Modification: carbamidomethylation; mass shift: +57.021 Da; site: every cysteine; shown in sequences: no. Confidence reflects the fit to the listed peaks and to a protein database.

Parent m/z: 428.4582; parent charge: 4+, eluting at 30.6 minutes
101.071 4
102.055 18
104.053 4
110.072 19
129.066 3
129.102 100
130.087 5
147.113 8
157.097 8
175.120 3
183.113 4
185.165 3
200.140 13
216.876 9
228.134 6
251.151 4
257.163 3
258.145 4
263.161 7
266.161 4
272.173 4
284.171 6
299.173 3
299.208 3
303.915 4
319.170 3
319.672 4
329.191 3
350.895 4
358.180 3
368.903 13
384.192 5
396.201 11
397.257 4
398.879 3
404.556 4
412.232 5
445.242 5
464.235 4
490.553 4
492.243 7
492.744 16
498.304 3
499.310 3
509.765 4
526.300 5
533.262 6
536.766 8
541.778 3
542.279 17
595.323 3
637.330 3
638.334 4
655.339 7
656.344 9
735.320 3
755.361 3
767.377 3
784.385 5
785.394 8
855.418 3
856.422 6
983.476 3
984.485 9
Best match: IKTSHEEMDDLHQK - 0.90
Modifications: none
Elemental formula: C71H115N21O26S
Intensity explained: 42%
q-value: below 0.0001
Protein match: GRIP and coiled-coil domain-containing protein 2 (Gcc2, Q8CHG3)
Species: Mus musculus
Measured neutral mass: 1709.804 Da
Peaks accounted for:
- 101.071: Imm-Q
- 102.055: Imm-E
- 104.053: Imm-M
- 110.072: Imm-H
- 129.102: y1-H2O
- 130.087: y1-NH3
- 147.113: y1
- 257.163: y2-H2O
- 258.145: y2-NH3
- 263.161: y4++
- 284.171: b5++
- 412.232: y3
- 490.553: y12+++
- 735.320: y12++
- 755.361: y6
Likely also present: AKVGAAEEELHK, charge 3, m/z 427.90; its peaks: b2 200.140, b3 299.208, y3 397.257, b6 498.304, y4 526.300, y5 655.339, y6 784.385, y7 855.418, y9 983.476

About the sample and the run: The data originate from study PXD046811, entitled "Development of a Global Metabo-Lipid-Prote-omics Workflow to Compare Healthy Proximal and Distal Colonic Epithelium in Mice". The sample was obtained from Mus musculus. Conditions of this sample: genotype: wild type; health: healthy. The protease here was trypsin. Peptides were fragmented with HCD and the spectra were recorded on Q Exactive HF-X.